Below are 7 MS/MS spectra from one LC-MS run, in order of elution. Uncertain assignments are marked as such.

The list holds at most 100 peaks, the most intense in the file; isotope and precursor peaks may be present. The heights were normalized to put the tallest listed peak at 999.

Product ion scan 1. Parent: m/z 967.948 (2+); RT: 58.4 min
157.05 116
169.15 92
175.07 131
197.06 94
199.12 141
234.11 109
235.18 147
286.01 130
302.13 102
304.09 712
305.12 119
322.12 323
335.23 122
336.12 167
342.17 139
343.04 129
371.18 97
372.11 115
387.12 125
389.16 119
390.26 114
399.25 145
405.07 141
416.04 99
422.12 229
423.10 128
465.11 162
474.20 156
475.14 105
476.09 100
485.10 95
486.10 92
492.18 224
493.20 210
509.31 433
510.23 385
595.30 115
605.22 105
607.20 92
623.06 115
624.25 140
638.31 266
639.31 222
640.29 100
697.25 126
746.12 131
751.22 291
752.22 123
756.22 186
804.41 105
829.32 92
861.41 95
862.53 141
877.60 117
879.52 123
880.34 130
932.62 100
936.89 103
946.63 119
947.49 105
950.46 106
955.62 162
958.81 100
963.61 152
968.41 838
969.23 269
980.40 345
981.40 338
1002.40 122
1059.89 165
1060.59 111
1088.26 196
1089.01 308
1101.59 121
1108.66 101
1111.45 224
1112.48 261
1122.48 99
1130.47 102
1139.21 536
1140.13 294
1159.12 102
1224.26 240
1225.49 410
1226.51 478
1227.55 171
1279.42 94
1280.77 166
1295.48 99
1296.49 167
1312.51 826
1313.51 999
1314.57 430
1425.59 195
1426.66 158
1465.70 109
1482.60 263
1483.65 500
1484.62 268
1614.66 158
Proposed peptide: SSFMGISNMTQLESSTSK
ID confidence: 99%
Alternatives: none found
Matched peaks: 157.05 b2-H2O, 175.07 b2, 234.11 y2, 304.09 b3-H2O, 322.12 b3, 335.23 y3, 422.12 y4, 492.18 y5-NH3 or b5-H2O, 509.31 y5, 595.30 a6, 605.22 b6-H2O, 623.06 b6, 638.31 y6, 751.22 y7, 752.22 y7+i, 958.81 parent-H2O²⁺, 980.40 y9, 1111.45 y10, 1225.49 y11, 1279.42 b12-H2O, 1295.48 y12-NH3, 1312.51 y12, 1425.59 y13, 1426.66 y13+i, 1482.60 y14

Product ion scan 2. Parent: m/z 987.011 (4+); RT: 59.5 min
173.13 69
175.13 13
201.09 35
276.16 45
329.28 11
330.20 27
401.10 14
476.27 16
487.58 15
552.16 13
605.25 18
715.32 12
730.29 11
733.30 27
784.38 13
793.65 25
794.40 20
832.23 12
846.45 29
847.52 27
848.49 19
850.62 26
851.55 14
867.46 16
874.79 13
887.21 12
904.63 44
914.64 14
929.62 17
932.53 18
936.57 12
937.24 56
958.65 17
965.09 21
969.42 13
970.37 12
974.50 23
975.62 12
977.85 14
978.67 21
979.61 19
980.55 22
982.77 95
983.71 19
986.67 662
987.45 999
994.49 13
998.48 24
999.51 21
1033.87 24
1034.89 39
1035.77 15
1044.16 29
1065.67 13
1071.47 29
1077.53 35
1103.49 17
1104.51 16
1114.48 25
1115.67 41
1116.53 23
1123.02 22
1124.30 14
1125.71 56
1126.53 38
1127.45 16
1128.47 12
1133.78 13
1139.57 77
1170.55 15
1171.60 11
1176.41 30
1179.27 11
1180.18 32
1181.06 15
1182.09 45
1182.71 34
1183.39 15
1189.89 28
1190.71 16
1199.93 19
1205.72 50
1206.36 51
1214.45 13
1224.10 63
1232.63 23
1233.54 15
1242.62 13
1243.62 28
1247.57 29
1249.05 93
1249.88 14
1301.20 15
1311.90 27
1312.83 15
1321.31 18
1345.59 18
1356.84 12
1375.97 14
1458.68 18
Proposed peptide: not identified

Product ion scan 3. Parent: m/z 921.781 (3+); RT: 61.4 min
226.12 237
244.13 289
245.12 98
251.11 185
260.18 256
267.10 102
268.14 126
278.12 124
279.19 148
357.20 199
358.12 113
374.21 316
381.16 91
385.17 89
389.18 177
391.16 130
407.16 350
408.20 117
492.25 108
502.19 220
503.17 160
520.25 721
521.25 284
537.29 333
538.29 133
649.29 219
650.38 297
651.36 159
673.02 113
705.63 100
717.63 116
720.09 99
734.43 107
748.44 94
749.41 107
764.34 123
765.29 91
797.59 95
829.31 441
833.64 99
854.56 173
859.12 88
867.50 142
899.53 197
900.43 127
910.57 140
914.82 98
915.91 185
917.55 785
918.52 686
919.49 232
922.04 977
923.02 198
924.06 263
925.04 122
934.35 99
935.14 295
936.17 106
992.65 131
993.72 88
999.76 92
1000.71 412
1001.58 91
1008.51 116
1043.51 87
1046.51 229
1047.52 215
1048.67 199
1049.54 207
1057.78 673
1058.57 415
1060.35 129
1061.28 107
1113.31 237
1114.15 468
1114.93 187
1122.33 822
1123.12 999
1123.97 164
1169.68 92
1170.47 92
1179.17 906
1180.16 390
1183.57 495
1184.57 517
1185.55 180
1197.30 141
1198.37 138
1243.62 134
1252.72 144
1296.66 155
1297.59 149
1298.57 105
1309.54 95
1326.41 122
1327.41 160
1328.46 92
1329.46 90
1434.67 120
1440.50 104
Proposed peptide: no confident match

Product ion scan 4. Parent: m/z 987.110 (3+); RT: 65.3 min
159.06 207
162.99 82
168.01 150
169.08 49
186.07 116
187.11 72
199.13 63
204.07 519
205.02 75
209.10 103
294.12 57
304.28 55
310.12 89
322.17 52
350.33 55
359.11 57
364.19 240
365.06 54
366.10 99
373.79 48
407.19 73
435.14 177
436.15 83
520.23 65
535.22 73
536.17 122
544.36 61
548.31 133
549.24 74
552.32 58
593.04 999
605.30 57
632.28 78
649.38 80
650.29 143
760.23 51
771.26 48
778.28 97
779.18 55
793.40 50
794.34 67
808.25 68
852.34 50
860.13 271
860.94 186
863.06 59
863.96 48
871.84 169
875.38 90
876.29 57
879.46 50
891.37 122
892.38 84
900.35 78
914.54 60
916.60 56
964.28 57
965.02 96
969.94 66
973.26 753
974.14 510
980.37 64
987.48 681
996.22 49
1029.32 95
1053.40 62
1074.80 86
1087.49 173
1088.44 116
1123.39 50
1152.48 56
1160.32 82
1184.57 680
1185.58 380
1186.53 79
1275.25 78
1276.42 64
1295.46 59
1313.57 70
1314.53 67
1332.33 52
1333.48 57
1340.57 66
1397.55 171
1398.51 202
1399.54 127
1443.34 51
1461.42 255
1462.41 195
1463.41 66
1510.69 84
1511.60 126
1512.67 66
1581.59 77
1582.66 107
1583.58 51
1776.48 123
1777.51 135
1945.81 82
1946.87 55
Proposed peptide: no reliable match

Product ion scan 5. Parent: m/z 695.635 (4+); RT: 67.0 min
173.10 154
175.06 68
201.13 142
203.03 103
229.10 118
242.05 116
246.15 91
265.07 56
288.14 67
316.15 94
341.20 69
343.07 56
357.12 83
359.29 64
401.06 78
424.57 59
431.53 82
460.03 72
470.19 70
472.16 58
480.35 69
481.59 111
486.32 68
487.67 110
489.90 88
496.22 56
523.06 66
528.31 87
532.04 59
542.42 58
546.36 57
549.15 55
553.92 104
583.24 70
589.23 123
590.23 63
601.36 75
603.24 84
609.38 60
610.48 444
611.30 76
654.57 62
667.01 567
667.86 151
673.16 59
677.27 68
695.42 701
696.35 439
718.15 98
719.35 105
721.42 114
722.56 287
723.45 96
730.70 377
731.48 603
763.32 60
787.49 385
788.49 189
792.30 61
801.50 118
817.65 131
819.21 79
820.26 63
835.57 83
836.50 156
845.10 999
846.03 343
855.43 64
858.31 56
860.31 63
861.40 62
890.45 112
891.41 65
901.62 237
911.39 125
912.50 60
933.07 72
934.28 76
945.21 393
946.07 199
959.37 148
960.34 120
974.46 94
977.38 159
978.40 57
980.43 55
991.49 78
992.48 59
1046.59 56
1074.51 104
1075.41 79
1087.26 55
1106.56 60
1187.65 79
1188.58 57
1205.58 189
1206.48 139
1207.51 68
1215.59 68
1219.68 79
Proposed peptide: VDKFVETASIDIQIIDRPGPPQIVK picked at isotope +1
ID confidence: 85%
Alternatives: VDKFVETASIDIQ[Deamidated]IIDRPGPPQIVK - 5%
Matched peaks for the first candidate: 229.10 y2-NH3, 246.15 y2, 343.07 b3, 359.29 y3, 470.19 y4-NH3, 472.16 b4-H2O, 553.92 y10²⁺, 589.23 b5, 590.23 b5+i, 603.24 b11²⁺, 610.48 y11²⁺, 667.01 y12²⁺, 718.15 b6, 721.42 y7-NH3, 730.70 y13²⁺ or y20³⁺, 787.49 y14²⁺, 819.21 b7, 835.57 y8, 845.10 y15²⁺, 890.45 b8, 891.41 b8+i, 901.62 y16²⁺, 945.21 y17²⁺, 959.37 b9-H2O, 974.46 y9-NH3, 977.38 b9, 978.40 b9+i, 991.49 y9, 992.48 y9+i, 1106.56 y10, 1205.58 b11, 1206.48 b11+i, 1219.68 y11

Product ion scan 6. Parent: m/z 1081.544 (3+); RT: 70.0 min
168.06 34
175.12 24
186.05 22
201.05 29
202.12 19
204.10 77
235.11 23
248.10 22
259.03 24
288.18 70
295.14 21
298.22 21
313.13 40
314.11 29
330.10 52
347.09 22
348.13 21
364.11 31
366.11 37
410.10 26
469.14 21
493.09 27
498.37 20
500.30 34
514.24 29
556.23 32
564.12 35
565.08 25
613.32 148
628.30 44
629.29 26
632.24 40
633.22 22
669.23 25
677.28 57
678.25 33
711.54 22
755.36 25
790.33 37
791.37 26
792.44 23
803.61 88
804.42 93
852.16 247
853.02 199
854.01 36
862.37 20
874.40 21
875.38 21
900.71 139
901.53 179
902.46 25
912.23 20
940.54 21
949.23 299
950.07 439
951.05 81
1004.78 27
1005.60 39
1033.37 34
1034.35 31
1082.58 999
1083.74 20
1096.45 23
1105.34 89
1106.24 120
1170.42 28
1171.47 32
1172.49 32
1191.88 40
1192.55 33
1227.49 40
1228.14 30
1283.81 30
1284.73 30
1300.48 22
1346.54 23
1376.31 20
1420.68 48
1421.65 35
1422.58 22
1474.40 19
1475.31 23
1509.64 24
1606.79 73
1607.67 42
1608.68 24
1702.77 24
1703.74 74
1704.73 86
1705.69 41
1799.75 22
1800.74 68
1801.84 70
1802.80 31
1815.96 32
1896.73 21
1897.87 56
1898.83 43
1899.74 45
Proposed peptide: YAEEALLAGDPSQPPPPPLQHYLEQ[Deamidated]PVER
ID confidence: 80%
Alternatives: YAEEALLAGDPSQPPPPPLQ[Deamidated]HYLEQPVER - 10%
Matched peaks for the first candidate: 175.12 y1, 235.11 b2, 364.11 b3, 493.09 b4, 500.30 y4, 564.12 b5, 677.28 b6, 755.36 y12²⁺, 790.33 b7, 852.16 y14²⁺, 900.71 y15²⁺, 949.23 y16²⁺, 1033.37 b10, 1105.34 b21²⁺ or y19²⁺, 1171.47 y9, 1191.88 y21²⁺, 1227.49 y22²⁺, 1283.81 y23²⁺, 1420.68 b26²⁺, 1509.64 y12, 1606.79 y13, 1607.67 y13+i, 1703.74 y14, 1704.73 y14+i, 1800.74 y15, 1801.84 y15+i, 1897.87 y16, 1898.83 y16+i

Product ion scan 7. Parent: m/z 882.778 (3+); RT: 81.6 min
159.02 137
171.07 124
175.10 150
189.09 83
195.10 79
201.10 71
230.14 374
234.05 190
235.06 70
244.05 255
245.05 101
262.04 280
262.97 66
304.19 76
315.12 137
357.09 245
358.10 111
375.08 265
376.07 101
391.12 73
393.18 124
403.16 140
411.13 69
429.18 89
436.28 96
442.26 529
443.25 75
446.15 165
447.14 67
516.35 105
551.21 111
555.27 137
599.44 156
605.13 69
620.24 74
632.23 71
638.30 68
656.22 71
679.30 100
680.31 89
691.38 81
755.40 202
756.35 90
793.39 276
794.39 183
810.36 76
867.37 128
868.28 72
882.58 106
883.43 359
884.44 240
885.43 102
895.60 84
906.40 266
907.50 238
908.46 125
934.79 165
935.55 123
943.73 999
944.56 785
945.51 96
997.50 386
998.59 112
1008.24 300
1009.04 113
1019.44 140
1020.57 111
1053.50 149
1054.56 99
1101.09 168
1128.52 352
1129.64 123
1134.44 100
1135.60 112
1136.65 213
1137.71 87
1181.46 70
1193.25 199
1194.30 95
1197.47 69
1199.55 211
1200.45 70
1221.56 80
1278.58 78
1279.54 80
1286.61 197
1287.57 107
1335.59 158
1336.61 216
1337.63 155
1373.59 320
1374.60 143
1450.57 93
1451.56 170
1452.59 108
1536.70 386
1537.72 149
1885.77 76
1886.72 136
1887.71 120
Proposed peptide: C[Carbamidomethyl]TLAWKPPLQDGGSDIIN[Deamidated]YIVER
ID confidence: 55%
Alternatives: C[Carbamidomethyl]TLAWKPPLQ[Deamidated]DGGSDIINYIVER - 35%
Matched peaks for the first candidate: 159.02 Imm-W, 175.10 y1, 234.05 a2, 244.05 b2-H2O, 262.04 b2, 304.19 y2, 357.09 b3-H2O, 375.08 b3, 403.16 y3, 446.15 b4, 447.14 b4+i, 516.35 y4, 632.23 b5, 656.22 b11²⁺, 679.30 y5, 895.60 y16²⁺, 943.73 y17²⁺, 1008.24 y18²⁺, 1101.09 y19²⁺, 1135.60 y9, 1136.65 y20²⁺, 1193.25 y21²⁺, 1279.54 y11, 1336.61 y12, 1337.63 y12+i, 1451.56 y13, 1452.59 y13+i, 1886.72 y17, 1887.71 y17+i

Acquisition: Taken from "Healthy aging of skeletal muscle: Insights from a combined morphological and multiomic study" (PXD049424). Sample organism: Homo sapiens. Sample conditions: material: skeletal muscle biopsy; clinical group: healthy (no neuromuscular disorder); extract: whole tissue protein lysate, tryptic digest. The protease here was trypsin. Tandem mass spectra were obtained on Orbitrap Fusion Lumos by means of HCD fragmentation. Fragment masses are of low resolution, good to about 0.5 m/z.